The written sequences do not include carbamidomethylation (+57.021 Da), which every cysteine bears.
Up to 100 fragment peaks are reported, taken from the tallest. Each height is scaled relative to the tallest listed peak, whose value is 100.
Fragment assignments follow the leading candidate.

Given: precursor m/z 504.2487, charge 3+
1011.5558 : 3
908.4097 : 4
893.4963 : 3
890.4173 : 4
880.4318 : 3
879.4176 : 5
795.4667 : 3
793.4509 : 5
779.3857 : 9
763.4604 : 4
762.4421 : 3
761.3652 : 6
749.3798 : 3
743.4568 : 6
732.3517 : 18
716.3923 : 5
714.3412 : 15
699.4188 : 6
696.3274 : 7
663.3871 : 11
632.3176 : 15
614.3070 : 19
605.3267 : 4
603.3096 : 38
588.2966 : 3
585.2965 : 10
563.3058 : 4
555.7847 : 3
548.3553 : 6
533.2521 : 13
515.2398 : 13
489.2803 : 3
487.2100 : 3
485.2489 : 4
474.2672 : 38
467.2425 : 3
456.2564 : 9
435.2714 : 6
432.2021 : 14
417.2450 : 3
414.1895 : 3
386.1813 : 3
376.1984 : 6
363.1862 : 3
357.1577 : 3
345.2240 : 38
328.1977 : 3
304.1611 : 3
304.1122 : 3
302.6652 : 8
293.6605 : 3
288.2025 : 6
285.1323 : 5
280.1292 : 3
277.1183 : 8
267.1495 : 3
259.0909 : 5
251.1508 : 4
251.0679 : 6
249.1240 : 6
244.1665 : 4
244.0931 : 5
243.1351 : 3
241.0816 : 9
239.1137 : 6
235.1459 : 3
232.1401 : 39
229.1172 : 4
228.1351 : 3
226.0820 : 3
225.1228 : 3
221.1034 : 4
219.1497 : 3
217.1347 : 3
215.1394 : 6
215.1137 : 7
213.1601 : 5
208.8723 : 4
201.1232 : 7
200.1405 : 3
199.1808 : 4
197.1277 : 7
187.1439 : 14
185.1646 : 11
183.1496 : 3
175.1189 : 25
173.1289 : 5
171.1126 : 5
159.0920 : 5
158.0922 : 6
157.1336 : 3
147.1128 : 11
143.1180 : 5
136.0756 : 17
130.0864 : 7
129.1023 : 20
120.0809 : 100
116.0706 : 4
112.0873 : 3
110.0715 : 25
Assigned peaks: 175.1189: y(1), 232.1401: y(2), 345.2240: y(3), 474.2672: y(4), 603.3096: y(5), 732.3517: y(6), 879.4176: y(7), 432.2021: b(3), 533.2521: b(4), 632.3176: b(5), 779.3857: b(6), 158.0922: y(1)-NH3, 215.1137: y(2)-NH3, 328.1977: y(3)-NH3, 456.2564: y(4)-H2O, 585.2965: y(5)-H2O, 714.3412: y(6)-H2O, 414.1895: b(3)-H2O, 515.2398: b(4)-H2O, 614.3070: b(5)-H2O, 890.4173: b(7)-H2O, 267.1495: a(2), 143.1180: internal-IG-CO, 171.1126: internal-IG, 173.1289: internal-TV-CO, 201.1232: internal-TV, 215.1394: internal-EI-CO, 221.1034: internal-HT-H2O, 225.1228: internal-EI-H2O, 239.1137: internal-HT, 241.0816: internal-EE-H2O, 243.1351: internal-EI, 249.1240: internal-FE-CO, 259.0909: internal-EE, 277.1183: internal-FE, 285.1323: internal-FH, 386.1813: internal-FHT, 485.2489: internal-FHTV, 110.0715: imm. H, 112.0873: imm. R-NH3, 120.0809: imm. F
Plausible peptides:
#1 FFHTVFEEEIGR	99%
Theoretical neutral mass: 1509.7252 Da
Mass error: -0.6 ppm
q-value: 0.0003

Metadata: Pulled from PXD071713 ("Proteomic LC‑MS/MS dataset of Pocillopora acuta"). The biological source of the sample is Pocillopora acuta. The sample: material: whole larvae (pool of 10); time: stage 4 settler. Digestion was done with trypsin. These are HCD spectra acquired on Q Exactive HF.